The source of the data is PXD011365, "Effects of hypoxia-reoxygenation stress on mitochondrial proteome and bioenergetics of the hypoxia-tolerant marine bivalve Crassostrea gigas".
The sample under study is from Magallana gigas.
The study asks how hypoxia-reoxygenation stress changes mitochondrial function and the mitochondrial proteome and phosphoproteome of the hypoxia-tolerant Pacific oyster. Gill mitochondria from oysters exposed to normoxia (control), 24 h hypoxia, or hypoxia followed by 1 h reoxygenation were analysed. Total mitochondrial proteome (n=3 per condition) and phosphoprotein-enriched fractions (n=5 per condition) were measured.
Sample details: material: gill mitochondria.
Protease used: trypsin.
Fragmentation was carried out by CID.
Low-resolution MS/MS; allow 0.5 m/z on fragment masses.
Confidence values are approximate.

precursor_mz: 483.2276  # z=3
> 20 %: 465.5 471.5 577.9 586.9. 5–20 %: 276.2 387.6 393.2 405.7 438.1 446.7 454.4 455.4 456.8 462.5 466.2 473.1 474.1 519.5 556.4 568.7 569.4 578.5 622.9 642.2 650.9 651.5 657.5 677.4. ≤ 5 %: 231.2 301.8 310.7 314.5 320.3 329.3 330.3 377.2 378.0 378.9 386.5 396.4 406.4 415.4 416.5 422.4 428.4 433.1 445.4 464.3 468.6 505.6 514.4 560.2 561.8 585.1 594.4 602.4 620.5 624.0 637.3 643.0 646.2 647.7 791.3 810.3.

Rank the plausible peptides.
FKWGTGNTYMDK
Probability correct: 99%
Next best: nothing close

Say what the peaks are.
276.2 b2; 393.2 y3; 438.1 b8-H2O++; 462.5 b3; 465.5 y8++; 556.4 y4; 577.9 y10-H2O++; 586.9 y10++; 620.5 b5; 650.9 y11++; 657.5 y5; 677.4 b6

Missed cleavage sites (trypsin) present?
1 in total, after K2.

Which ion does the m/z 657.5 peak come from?
That peak, m/z 657.5, is y5: the last 5 residues (TYMDK), charge 1+.

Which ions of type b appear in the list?
b2, b3, b5 and b6.